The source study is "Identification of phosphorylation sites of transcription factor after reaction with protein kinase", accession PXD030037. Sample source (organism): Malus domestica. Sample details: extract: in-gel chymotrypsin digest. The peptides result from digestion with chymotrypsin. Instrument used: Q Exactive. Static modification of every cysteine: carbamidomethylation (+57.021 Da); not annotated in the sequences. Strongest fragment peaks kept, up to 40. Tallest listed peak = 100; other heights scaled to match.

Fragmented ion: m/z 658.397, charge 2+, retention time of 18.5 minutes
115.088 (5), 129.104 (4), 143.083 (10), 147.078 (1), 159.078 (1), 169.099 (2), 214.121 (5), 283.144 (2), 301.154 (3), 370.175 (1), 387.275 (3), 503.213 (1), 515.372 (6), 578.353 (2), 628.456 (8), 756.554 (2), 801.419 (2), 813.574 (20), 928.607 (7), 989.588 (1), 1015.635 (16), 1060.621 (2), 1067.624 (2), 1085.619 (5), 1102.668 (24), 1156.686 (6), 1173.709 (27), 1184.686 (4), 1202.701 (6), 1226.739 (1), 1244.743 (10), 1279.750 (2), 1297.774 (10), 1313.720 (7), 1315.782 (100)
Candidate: AAASSDGKIKRVL (0.99)
Matched intensity: 88% | Cleavages seen: 12 of 12 | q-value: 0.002 | Organism: Malus domestica | Observed mass: 1314.779 Da | Residues whose order the peaks leave open: none
Identified fragments:
ion	m/z
a2	115.09
b2	143.08
internal AS	159.08
b3	214.12
b4-H2O	283.14
b4	301.15
b5-H2O	370.18
y3	387.28
b6	503.21
y4	515.37
y11-H2O++	578.35
y5	628.46
y6	756.55
b9	801.42
y7	813.57
y8	928.61
y9	1015.64
b11	1085.62
y10	1102.67
y11-NH3	1156.69
y11	1173.71
b12	1184.69
y12-H2O	1226.74
y12	1244.74
precursor	1315.78